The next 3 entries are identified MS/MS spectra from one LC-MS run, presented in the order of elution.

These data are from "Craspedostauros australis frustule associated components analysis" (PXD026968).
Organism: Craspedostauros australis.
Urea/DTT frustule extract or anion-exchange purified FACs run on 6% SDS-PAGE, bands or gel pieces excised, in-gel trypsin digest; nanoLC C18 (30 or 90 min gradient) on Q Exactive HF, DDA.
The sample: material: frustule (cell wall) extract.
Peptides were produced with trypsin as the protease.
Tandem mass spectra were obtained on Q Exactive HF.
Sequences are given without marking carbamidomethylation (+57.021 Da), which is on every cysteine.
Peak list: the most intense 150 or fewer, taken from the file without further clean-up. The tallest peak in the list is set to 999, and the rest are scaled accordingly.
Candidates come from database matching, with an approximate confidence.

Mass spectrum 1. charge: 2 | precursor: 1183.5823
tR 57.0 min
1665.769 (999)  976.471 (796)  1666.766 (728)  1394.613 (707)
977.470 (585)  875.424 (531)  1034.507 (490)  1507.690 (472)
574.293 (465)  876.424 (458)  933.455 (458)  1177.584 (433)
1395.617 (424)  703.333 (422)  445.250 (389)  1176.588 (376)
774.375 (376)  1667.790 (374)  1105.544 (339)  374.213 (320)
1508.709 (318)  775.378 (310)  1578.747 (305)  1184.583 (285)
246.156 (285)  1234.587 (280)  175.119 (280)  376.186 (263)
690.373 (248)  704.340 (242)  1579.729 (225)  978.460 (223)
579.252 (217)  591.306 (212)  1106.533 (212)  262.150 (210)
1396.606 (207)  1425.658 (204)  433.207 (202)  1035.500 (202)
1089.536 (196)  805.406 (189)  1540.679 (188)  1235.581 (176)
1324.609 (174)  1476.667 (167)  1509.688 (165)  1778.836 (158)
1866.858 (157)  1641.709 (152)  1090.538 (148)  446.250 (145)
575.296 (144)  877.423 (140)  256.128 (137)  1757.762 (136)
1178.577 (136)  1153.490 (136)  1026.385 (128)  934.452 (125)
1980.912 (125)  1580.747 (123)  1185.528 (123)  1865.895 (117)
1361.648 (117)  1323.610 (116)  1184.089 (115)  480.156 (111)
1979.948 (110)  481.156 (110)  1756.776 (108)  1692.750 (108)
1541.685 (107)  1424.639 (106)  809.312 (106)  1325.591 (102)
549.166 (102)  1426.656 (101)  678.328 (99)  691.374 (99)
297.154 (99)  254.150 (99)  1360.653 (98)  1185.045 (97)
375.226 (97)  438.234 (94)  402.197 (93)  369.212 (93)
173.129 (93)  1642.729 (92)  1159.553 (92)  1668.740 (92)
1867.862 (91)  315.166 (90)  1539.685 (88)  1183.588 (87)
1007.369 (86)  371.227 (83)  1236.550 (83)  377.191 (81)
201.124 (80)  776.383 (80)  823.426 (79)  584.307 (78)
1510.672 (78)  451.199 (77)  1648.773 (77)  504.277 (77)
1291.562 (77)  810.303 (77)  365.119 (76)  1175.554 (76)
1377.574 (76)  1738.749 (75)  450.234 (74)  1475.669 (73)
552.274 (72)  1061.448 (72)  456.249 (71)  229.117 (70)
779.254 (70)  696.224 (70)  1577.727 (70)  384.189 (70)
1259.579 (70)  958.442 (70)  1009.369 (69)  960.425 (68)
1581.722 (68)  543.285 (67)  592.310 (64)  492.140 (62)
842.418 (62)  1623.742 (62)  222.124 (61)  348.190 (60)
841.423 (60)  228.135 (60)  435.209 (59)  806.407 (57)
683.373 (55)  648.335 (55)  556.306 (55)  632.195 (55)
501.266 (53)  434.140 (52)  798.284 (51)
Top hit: VSSINSISALCEATGADVSEISR (0.99)
Molecular formula: C96H164N28O39S | Precursor mass error: +2.9 ppm | Matched intensity: 32% | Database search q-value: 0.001 | Protein's organism: Craspedostauros australis | Neutral mass: 2365.150 Da
Identified fragments: 175.119 -> y1; 256.128 -> b3-18; 262.150 -> y2; 297.154 -> internal-SIN-18; 315.166 -> internal-SIN; 369.212 -> b4-18; 402.197 -> internal-SSIN; 501.266 -> b5; 504.277 -> y4; 591.306 -> y5; 592.310 -> y5 M+1; 683.373 -> b7-18; 690.373 -> y6; 691.374 -> y6 M+1; 805.406 -> y7; 806.407 -> y7 M+1; 841.423 -> b9-18; 842.418 -> b9-17; 933.455 -> y9; 934.452 -> y9 M+1; 1034.507 -> y10; 1105.544 -> y11; 1234.587 -> y12; 1235.581 -> y12 M+1; 1377.574 -> y13-17; 1394.613 -> y13; 1395.617 -> y13 M+1; 1507.690 -> y14; 1578.747 -> y15; 1665.769 -> y16; 1666.766 -> y16 M+1; 1778.836 -> y17; 1865.895 -> y18; 1979.948 -> y19

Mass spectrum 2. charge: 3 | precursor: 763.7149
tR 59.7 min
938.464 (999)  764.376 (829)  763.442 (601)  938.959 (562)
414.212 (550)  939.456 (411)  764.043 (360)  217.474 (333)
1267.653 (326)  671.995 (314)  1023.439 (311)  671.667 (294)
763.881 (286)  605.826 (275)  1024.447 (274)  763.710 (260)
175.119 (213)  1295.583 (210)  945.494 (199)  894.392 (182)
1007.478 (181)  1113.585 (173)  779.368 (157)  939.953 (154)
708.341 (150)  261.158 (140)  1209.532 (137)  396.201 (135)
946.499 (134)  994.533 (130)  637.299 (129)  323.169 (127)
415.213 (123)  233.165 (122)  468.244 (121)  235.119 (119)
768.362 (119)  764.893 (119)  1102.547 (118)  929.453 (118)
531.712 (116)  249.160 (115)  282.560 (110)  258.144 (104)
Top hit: LYHPEQIISGKEDAANNYAR (0.90)
Molecular formula: C100H153N29O33 | Precursor mass error: +1.9 ppm | Matched intensity: 62% | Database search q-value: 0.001 | Protein's organism: Craspedostauros australis | Neutral mass: 2288.123 Da
Identified fragments: 175.119 -> y1; 235.119 -> internal-HP; 249.160 -> a2; 258.144 -> internal-KE; 396.201 -> b3-18; 414.212 -> b3; 415.213 -> b3 M+1; 468.244 -> internal-PEQI; 637.299 -> y5; 708.341 -> y6; 763.710 -> prec^3; 764.043 -> prec^3 M+1; 764.376 -> prec^3 M+2; 768.362 -> b6; 779.368 -> y7; 894.392 -> y8; 929.453 -> y17-18^2; 938.464 -> y17^2; 938.959 -> y17^2 M+1; 939.456 -> y17^2 M+2; 939.953 -> y17^2 M+3; 994.533 -> b8; 1023.439 -> y9; 1024.447 -> y9 M+1; 1295.583 -> y12

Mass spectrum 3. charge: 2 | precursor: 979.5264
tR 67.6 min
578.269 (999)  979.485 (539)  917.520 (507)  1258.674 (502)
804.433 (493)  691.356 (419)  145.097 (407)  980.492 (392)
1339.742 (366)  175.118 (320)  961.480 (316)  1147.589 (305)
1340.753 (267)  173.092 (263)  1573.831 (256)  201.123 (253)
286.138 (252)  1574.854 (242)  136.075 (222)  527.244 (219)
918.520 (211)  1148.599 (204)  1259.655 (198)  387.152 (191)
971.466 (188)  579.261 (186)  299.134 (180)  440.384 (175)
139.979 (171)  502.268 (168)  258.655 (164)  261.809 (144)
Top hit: IDGVDSLNNILLIGMTNR (0.90)
Molecular formula: C83H144N24O28S | Precursor mass error: +4.1 ppm | Matched intensity: 38% | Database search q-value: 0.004 | Neutral mass: 1957.038 Da
Identified fragments: 175.118 -> y1; 201.123 -> a2; 286.138 -> b3; 578.269 -> y5; 691.356 -> y6; 804.433 -> y7; 917.520 -> y8; 918.520 -> y8 M+1; 1573.831 -> y14